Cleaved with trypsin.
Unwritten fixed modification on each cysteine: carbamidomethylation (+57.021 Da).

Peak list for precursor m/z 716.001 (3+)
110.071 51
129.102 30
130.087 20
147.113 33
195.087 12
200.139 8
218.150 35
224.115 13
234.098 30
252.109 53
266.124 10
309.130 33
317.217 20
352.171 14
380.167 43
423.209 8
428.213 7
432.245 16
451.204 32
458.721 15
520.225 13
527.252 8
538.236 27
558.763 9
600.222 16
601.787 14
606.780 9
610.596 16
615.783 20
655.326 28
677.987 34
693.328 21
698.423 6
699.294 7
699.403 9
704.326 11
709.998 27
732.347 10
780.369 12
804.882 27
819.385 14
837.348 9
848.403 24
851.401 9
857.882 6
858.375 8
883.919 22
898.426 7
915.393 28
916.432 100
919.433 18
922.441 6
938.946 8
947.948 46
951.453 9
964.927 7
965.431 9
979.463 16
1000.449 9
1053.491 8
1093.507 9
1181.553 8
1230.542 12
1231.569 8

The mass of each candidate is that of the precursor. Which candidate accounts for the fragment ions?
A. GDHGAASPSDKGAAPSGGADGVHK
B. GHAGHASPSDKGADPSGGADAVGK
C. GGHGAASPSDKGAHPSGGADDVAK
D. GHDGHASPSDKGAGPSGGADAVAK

C
Totals of matched b and y ions: 3 for A, 4 for B, 29 for C and 8 for D.

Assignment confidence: 0.99
Peaks accounted for:
* 916.432 = y10
* 252.109 = b3
* 110.071 = Imm-H
* 947.948 = y21 2+
* 380.167 = b5
* 218.150 = y2
* 677.987 = y22 3+
* 147.113 = y1
* 309.130 = b4
* 451.204 = b6
* 129.102 = y1-H2O
* 234.098 = b3-H2O
* 655.326 = y14 2+
* 915.393 = b21 2+
* 538.236 = b7
* 804.882 = y17 2+
* 709.998 = p-H2O 3+
* 848.403 = y18 2+
* 883.919 = y19 2+
* 615.783 = b14 2+
* 130.087 = y1-NH3
* 317.217 = y3
* 919.433 = y20 2+
* 432.245 = y4
* 458.721 = y10 2+
* 352.171 = a5
* 819.385 = y9
* 520.225 = b7-H2O
* 224.115 = a3
* 195.087 = internal GH
* 704.326 = y15-NH3 2+
* 732.347 = y8
* 266.124 = internal HGA
* 965.431 = b22 2+ isotope
* 837.348 = b10
* 1093.507 = b13
* 606.780 = b14-H2O 2+
* 1000.449 = b23 2+
* 938.946 = y21-H2O 2+
* 200.139 = y2-H2O
* 527.252 = y11 2+
* 1053.491 = y11
* 423.209 = a6
* 1181.553 = y13
* 964.927 = b22 2+
* 428.213 = internal PSDK
* 898.426 = y10-H2O
* 857.882 = b20 2+